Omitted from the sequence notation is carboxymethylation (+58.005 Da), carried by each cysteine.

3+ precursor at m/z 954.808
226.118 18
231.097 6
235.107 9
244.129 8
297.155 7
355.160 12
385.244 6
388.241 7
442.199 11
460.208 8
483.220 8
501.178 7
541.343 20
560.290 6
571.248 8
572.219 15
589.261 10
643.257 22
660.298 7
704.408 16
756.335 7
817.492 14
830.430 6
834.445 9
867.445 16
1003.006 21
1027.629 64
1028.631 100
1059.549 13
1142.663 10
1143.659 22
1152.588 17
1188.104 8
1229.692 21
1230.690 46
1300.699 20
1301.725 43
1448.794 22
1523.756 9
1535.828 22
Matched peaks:
1003.006 → y20++
1152.588 → y23++
867.445 → y27+++
1059.549 → y21++
834.445 → y17++
235.107 → a2+
1188.104 → y24++
388.241 → y3+
560.290 → y5+
First choice: DFPGAAGEISSYGPGVVSVAVVQDGDGRR (0.90)
Elemental formula: C123H192N36O43
Calculated monoisotopic mass: 2861.3944 Da
Bonds covered: 8 of 28
Taxon: Callithrix jacchus

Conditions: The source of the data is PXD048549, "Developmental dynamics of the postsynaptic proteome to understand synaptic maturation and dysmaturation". Organisms in this study: Callithrix jacchus and Mus musculus. Recorded for this sample: health: normal; time: adult; extract: postsynaptic density fraction. Proteolysis was carried out with trypsin. Acquisition details: instrument Q Exactive HF-X, fragmentation HCD.